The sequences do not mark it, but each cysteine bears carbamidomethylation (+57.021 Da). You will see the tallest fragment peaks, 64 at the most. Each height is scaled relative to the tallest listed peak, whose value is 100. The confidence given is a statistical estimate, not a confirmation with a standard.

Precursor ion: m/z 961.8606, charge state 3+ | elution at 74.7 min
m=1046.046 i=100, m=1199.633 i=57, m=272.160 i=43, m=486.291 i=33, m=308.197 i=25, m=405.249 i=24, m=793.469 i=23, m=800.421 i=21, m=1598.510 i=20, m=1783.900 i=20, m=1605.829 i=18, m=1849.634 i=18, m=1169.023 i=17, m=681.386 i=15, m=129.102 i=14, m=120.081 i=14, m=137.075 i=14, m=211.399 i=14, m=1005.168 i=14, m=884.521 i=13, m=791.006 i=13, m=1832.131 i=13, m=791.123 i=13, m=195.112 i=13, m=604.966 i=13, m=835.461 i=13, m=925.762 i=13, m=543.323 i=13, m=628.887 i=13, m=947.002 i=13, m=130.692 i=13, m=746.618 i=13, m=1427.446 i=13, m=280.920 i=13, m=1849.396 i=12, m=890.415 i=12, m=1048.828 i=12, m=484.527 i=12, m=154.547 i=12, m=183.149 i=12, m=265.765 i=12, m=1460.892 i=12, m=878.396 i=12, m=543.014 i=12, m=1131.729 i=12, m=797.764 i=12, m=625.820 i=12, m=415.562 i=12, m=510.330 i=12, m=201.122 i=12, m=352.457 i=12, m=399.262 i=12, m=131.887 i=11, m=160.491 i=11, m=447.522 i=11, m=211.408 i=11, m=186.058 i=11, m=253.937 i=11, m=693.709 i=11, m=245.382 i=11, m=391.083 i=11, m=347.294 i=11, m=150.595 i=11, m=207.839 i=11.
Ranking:
1. SLALTPPLPPLPEASIYNTDHLALSPR - 0.60
Measured neutral mass: 2882.560 Da
Assignments:
m=1046.046 i=100 [y19(2+)], m=1199.633 i=57 [y22(2+)], m=272.160 i=43 [b3], m=486.291 i=33 [b5], m=308.197 i=25 [int(PPL)], m=405.249 i=24 [int(PPLP)], m=793.469 i=23 [n/a], m=800.421 i=21 [n/a], m=1598.510 i=20 [n/a], m=1783.900 i=20 [y16], m=1605.829 i=18 [n/a], m=1849.634 i=18 [n/a], m=1169.023 i=17 [n/a], m=681.386 i=15 [n/a], m=129.102 i=14 [n/a], m=120.081 i=14 [n/a], m=137.075 i=14 [n/a], m=211.399 i=14 [n/a], m=1005.168 i=14 [n/a], m=884.521 i=13 [n/a], m=791.006 i=13 [n/a], m=1832.131 i=13 [n/a], m=791.123 i=13 [n/a], m=195.112 i=13 [n/a], m=604.966 i=13 [n/a], m=835.461 i=13 [n/a], m=925.762 i=13 [n/a], m=543.323 i=13 [y5], m=628.887 i=13 [n/a], m=947.002 i=13 [n/a], m=130.692 i=13 [n/a], m=746.618 i=13 [n/a], m=1427.446 i=13 [n/a], m=280.920 i=13 [n/a], m=1849.396 i=12 [n/a], m=890.415 i=12 [n/a], m=1048.828 i=12 [n/a], m=484.527 i=12 [n/a], m=154.547 i=12 [n/a], m=183.149 i=12 [n/a], m=265.765 i=12 [n/a], m=1460.892 i=12 [n/a], m=878.396 i=12 [n/a], m=543.014 i=12 [n/a], m=1131.729 i=12 [n/a], m=797.764 i=12 [n/a], m=625.820 i=12 [n/a], m=415.562 i=12 [n/a], m=510.330 i=12 [n/a], m=201.122 i=12 [b2], m=352.457 i=12 [n/a], m=399.262 i=12 [int(LALT)], m=131.887 i=11 [n/a], m=160.491 i=11 [n/a], m=447.522 i=11 [n/a], m=211.408 i=11 [n/a], m=186.058 i=11 [n/a], m=253.937 i=11 [n/a], m=693.709 i=11 [n/a], m=245.382 i=11 [n/a], m=391.083 i=11 [n/a], m=347.294 i=11 [n/a], m=150.595 i=11 [n/a], m=207.839 i=11 [n/a].

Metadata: The sample is from Homo sapiens. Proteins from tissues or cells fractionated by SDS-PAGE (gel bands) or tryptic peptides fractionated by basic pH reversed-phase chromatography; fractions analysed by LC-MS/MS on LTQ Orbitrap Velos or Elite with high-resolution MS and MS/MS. Digested with trypsin. MS2 fragmentation method: HCD.